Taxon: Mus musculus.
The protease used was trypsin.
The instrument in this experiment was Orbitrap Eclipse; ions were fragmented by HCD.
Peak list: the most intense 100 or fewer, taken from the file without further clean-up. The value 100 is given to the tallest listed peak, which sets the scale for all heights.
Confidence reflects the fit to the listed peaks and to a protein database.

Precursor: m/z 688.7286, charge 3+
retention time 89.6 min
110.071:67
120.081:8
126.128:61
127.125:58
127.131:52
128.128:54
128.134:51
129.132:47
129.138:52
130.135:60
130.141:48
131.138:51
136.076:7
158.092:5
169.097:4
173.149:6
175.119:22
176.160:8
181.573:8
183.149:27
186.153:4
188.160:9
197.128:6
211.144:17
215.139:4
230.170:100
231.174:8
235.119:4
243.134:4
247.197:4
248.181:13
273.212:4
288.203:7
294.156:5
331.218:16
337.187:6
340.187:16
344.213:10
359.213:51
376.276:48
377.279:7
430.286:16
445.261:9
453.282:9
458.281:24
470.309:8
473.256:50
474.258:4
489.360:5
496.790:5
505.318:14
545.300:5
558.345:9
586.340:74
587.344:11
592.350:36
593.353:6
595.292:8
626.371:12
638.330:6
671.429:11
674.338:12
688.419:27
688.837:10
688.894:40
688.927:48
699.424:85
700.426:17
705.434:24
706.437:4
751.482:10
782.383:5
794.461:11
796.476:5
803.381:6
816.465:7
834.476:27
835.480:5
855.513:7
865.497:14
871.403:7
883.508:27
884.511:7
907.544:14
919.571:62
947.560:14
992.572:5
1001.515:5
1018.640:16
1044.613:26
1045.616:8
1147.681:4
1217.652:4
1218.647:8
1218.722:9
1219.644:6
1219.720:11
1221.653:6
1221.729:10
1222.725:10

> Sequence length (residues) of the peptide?
Residues: 14.

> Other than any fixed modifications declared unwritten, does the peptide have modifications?
Yes, the peptide bears a TMT 6/10/11-plex tag on the N-terminus and a TMT 6/10/11-plex tag on K14.

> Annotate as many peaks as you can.
376.28 y1 +K[TMT6plex]
505.32 y2 +E
592.35 y3 +S
705.43 y4 +L
834.48 y5 +E
947.56 y6 +L
1044.61 y7 +P
344.21 b1 +[TMT6plex]-N
473.26 b2 +E
586.34 b3 +L
699.42 b4 +L
796.48 b5 +P
883.51 b6 +S
816.47 y5-H2O
865.50 b6-H2O
445.26 a2
558.35 a3
671.43 a4
855.51 a6
183.15 int LP-CO
211.14 int LP
215.14 int EL-CO
235.12 int HP
243.13 int EL
340.19 int PLE
110.07 imm H
230.17 cleaved tag
126.13 reporter
127.13 reporter
127.13 reporter
128.13 reporter
128.13 reporter
129.13 reporter
129.14 reporter
130.14 reporter
130.14 reporter
131.14 reporter
231.17 cleaved tag isotope
377.28 y1 isotope
474.26 b2 isotope
587.34 b3 isotope
593.35 y3 isotope
700.43 b4 isotope
706.44 y4 isotope
835.48 y5 isotope
884.51 b6 isotope
1045.62 y7 isotope

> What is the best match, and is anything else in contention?
#1 [TMT6plex]-NELLPSHPLELSEK[TMT6plex]	confident

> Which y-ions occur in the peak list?
y1, y2, y3, y4, y5, y6 and y7.

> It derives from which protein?
Proteasome maturation protein (Pomp, Q9CQT5), residues 40 to 53.

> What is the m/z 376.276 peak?
m/z 376.276 is identified as y1, representing the last residue (K), charge 1+.

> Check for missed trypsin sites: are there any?
Count: 0.